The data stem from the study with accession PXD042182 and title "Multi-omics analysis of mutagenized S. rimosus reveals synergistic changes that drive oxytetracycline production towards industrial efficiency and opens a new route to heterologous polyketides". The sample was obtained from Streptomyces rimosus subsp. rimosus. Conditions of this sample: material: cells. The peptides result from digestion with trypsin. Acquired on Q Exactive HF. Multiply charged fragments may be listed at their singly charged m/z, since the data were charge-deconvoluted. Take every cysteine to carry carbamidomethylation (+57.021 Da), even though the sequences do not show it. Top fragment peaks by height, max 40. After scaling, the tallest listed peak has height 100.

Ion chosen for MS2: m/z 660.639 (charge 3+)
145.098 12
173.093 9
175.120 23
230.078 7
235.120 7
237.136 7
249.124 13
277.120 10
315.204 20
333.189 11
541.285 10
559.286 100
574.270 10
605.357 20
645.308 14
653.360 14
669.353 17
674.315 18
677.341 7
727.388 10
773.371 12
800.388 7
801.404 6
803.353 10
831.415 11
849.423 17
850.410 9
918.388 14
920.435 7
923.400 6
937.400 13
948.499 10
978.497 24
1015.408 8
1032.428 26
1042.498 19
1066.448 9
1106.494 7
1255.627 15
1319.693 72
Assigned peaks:
175.120: y1 +R
333.189: y3 +SA
559.286: y5 +PE
674.315: y6 +D
803.353: y7 +E
918.388: y8 +D
1032.428: y9 +N
173.093: b2 +TA
849.423: b9
948.499: b10 +V
1015.408: y9-NH3
831.415: b9-H2O
145.098: a2
230.078: internal ND
235.120: internal PH
Sequence: TAPHIGNTGVNDEDPESAR (prob. 99%)
Explained intensity: 44%
Source protein: Carbamoyl phosphate synthase small chain (carA3, A0ABY3ZBT9)
Peptide ends: one end was not made by the enzyme
Order not shown by the fragments: T1-A2, P3-G9, P15-E16, S17-A18